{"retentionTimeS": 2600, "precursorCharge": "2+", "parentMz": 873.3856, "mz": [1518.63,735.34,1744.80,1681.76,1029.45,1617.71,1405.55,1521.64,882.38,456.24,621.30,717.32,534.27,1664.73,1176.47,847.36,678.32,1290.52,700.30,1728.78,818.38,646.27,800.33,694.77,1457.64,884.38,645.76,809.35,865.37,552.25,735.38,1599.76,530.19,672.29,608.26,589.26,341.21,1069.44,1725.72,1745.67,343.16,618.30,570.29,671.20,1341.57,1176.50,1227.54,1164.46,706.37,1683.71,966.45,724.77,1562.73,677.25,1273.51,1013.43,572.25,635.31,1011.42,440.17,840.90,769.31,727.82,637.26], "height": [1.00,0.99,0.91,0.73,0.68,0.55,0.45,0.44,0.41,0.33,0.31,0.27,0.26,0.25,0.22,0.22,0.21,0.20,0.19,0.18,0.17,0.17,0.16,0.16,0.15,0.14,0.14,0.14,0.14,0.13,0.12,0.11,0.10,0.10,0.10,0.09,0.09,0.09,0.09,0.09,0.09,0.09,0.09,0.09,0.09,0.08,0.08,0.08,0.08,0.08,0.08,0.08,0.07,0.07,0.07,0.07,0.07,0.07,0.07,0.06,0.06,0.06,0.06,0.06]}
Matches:
#1 GAVLDNM(+15.99)FM(+15.99)GGSC(+57.02)NIK [firm]
Mods: oxidation on M7, oxidation on M9 and carbamidomethylation on C13 | Elemental formula: C71H116N20O25S3 | Precursor mass error: -0.9 ppm | Intensity explained: 57% | Bond coverage: 11 of 15 | Measured neutral mass: 1744.757 Da
Fragment ions: y4 534.27; y5 621.30; y6 678.32; y7 735.34; y8 882.38; y9 1029.45; y10 1176.50; y11 1290.52; y11^2 645.76; y12 1405.55; y13 1518.63; y14 1617.71; y14^2 809.35; b4 341.21; b5 456.24; b6 570.29; b7 717.32; b9 1011.42; y8-CH4SO 818.38; y11-NH3 1273.51; y11-NH3^2 637.26; y12-NH3^2 694.77; b7-NH3 700.30; b8-NH3 847.36; LDN internal 343.16; y11^2 M+1 646.27

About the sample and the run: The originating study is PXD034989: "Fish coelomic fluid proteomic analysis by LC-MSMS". The protein sample was treated with trypsin for digestion. Run on timsTOF Pro.